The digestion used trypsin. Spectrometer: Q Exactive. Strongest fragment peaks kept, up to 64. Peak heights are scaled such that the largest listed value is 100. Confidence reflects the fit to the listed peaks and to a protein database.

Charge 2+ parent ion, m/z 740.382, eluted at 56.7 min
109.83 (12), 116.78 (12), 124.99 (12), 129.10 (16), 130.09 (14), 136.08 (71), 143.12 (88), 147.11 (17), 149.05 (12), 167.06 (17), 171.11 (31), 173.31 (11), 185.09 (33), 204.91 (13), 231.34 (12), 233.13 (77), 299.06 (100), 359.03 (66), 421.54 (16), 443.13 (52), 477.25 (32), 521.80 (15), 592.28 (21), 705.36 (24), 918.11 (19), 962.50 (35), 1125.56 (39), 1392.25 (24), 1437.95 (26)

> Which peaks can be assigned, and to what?
- a2, 143.12
- imm(Y), 136.08
- y10, 1125.56
- y9, 962.50
- int SP, 185.09
- y4, 477.25
- b2, 171.11
- y6, 705.36
- y5, 592.28
- y1, 147.11
- y1-H2O, 129.10
- y1-NH3, 130.09

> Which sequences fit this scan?
GISPYGSLLDC[Carbamidomethyl]AVK (99%)

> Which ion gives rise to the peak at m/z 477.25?
The peak at m/z 477.25 is assigned to y4, which represents the last 4 residues (CAVK), charge 1+.

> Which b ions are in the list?
b2.

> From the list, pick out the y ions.
y1, y4, y5, y6, y9 and y10.

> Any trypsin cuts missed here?
None were missed.